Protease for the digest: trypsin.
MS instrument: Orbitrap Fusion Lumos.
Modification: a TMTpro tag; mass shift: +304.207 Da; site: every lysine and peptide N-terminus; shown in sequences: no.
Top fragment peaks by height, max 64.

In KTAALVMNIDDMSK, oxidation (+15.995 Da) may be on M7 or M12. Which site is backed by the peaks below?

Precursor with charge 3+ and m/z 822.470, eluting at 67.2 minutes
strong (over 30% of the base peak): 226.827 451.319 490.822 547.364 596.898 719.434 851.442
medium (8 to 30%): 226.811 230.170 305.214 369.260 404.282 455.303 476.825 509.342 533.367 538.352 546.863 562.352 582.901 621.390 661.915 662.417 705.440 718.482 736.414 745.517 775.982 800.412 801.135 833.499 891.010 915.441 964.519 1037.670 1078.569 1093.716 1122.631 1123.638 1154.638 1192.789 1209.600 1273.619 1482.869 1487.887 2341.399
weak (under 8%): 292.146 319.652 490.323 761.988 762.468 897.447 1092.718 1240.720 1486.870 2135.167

Agreement with b(7)++ at 662.417, b(8)++ at 719.434 and y(5) at 915.441 is found for M12 but not for M7. M12 is the modified position, so the peptide reads KTAALVMNIDDM[+15.9949]SK.

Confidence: confident
Matched peaks:
305.214 → intact tag
369.260 → b(1)++
451.319 → y(1)
455.303 → b(3)++
490.822 → b(4)++
538.352 → y(2)
547.364 → b(5)++
596.898 → b(6)++
621.390 → y(3)-CH4SO
662.417 → b(7)++
719.434 → b(8)++
736.414 → y(4)-CH4SO
775.982 → b(9)++
800.412 → y(4)
801.135 → p-CH4SO+++
833.499 → b(10)++
851.442 → y(5)-CH4SO
891.010 → b(11)++
915.441 → y(5)
964.519 → b(12)++
1078.569 → y(7)-CH4SO
1093.716 → b(5)
1192.789 → b(6)
1273.619 → y(8)